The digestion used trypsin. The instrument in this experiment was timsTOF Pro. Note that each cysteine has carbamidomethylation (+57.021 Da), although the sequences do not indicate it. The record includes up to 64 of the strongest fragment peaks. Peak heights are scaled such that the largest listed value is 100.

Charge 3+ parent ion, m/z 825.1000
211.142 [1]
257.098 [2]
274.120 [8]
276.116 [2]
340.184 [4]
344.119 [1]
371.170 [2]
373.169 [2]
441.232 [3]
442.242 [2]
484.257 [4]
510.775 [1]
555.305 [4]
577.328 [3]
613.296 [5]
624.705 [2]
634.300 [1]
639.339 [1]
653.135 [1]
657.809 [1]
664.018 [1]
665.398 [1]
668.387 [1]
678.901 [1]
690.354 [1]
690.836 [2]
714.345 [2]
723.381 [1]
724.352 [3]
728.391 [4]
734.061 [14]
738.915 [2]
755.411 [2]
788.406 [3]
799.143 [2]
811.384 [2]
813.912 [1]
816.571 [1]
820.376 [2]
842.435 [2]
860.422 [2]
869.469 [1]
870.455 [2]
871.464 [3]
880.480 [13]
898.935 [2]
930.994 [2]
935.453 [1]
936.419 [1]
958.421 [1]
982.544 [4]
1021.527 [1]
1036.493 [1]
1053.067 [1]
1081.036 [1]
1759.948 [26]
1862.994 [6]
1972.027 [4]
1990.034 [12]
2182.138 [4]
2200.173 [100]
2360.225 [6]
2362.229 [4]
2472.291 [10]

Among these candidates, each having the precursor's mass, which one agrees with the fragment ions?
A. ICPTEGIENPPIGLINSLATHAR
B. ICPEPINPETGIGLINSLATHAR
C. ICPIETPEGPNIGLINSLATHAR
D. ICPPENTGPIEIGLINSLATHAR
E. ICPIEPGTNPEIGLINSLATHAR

Final answer: C, ICPIETPEGPNIGLINSLATHAR.

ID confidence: almost certain, 99%
Assignments:
int(PI) 211.142
b2 274.120
int(PIE) 340.184
b3 371.170
int(PIET) 441.232
b4 484.257
y5 555.305
b5 613.296
y6 668.387
b6 714.345
y21+++ 734.061
y14++ 738.915
y7 755.411
y8 869.469
y17-H2O++ 871.464
y17++ 880.480
y18++ 930.994
y9 982.544
y17 1759.948
b19-H2O 1972.027
b19 1990.034
y21-H2O 2182.138
y21 2200.173
y22 2360.225